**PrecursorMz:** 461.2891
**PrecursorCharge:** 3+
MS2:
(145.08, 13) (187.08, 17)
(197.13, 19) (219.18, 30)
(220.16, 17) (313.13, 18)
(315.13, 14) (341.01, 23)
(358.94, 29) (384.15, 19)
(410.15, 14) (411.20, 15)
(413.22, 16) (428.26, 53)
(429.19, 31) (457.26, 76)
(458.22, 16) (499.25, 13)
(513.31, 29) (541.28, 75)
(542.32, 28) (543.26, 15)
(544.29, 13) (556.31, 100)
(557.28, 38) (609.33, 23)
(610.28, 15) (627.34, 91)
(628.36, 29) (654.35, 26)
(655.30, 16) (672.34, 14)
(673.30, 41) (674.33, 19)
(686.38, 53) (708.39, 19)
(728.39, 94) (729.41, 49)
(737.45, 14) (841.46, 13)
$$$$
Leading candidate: KADILITAVGRPK, probability 0.99
PTMs: none | Molecular formula: C62H112N18O17 | Monoisotopic mass: 1380.8453 Da | Error: +0.1 ppm | Matched intensity: 62% | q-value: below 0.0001 | Source protein: Bifunctional protein FolD (folD, Q10X46) | Residues the ladder does not order: K1-D3, T7-A8, G10-K13
Fragment ions: 315.13 [b3]; 410.15 [b4-H2O]; 411.20 [b4-NH3]; 428.26 [b4]; 457.26 [y4]; 458.22 [y4 isotope]; 513.31 [a5]; 541.28 [b5]; 542.32 [b5 isotope]; 556.31 [y5]; 557.28 [y5 isotope]; 609.33 [b12-H2O++]; 627.34 [y6 or y12++]; 654.35 [b6]; 728.39 [y7]; 729.41 [y7 isotope]; 737.45 [b7-H2O]; 841.46 [y8]

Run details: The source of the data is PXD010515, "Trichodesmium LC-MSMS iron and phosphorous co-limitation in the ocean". The sample analysed here came from Trichodesmium erythraeum IMS101. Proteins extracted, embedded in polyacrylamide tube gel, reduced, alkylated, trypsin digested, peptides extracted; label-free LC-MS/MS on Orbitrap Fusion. Proteins were subjected to digestion with trypsin. Acquisition was done on Orbitrap Fusion. Low-resolution MS/MS; allow 0.5 m/z on fragment masses.